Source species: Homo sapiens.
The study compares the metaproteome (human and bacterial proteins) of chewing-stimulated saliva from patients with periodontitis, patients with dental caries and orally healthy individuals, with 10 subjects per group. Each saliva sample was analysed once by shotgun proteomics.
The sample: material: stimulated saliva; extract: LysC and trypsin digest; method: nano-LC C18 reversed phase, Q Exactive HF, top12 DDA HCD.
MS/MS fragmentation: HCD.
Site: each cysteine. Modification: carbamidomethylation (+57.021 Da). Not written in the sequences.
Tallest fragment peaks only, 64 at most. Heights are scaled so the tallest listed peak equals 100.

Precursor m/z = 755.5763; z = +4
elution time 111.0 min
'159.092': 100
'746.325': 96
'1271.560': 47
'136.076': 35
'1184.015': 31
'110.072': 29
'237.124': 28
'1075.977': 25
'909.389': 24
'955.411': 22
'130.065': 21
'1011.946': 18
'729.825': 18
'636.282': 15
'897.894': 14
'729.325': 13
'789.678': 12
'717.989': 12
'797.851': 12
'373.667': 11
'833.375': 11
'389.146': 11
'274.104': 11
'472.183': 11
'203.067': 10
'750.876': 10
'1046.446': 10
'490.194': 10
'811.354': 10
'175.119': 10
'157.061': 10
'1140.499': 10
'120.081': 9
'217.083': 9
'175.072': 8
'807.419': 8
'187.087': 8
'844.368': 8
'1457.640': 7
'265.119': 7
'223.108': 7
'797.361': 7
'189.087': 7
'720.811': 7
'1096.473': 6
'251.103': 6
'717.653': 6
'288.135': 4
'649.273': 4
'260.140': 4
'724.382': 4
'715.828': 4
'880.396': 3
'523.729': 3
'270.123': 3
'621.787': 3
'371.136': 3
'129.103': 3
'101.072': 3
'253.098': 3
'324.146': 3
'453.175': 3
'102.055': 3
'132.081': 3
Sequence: SDWTYSEGALDEAHWPQHYPACGGQ[Deamidated]R (prob. 0.99)
Modifications: deamidation on Q25; Molecular formula: C132H179N37O44S; Calculated mass: 3018.2627 Da; Share of listed intensity explained: 86%; Taxon: Homo sapiens; Neutral mass: 3018.276 Da
Interpreted peaks:
'159.092': 100 <imm(W)>
'746.325': 96 <y7>
'1271.560': 47 <y11>
'136.076': 35 <imm(Y)>
'1184.015': 31 <y21^2>
'110.072': 29 <imm(H)>
'237.124': 28 <internal TY-CO>
'1075.977': 25 <y19^2>
'909.389': 24 <y8>
'955.411': 22 <y16^2>
'130.065': 21 <?>
'1011.946': 18 <y17^2>
'729.825': 18 <y12^2+i>
'636.282': 15 <y11^2>
'897.894': 14 <y15^2>
'729.325': 13 <y12^2>
'789.678': 12 <y21^3>
'717.989': 12 <y19^3+i>
'797.851': 12 <y13^2>
'373.667': 11 <y7^2>
'833.375': 11 <y14^2>
'389.146': 11 <b3>
'274.104': 11 <internal SEG>
'472.183': 11 <b4-H2O>
'203.067': 10 <b2>
'750.876': 10 <?>
'1046.446': 10 <y9>
'490.194': 10 <b4>
'811.354': 10 <?>
'175.119': 10 <y1>
'157.061': 10 <?>
'1140.499': 10 <y20^2>
'120.081': 9 <?>
'217.083': 9 <internal SE>
'175.072': 8 <a2>
'807.419': 8 <?>
'187.087': 8 <?>
'844.368': 8 <?>
'1457.640': 7 <y12>
'265.119': 7 <internal TY>
'223.108': 7 <internal YS-CO>
'797.361': 7 <?>
'189.087': 7 <internal SE-CO>
'720.811': 7 <y12-NH3^2>
'1096.473': 6 <?>
'251.103': 6 <internal YS>
'717.653': 6 <y19^3>
'288.135': 4 <internal WT>
'649.273': 4 <y6>
'260.140': 4 <internal WT-CO>
'724.382': 4 <?>
'715.828': 4 <?>
'880.396': 3 <?>
'523.729': 3 <y9^2>
'270.123': 3 <internal WT-H2O>
'621.787': 3 <?>
'371.136': 3 <b3-H2O>
'129.103': 3 <?>
'101.072': 3 <imm(Q)>
'253.098': 3 <?>
'324.146': 3 <internal HW>
'453.175': 3 <internal DEAH>
'102.055': 3 <imm(E)>
'132.081': 3 <?>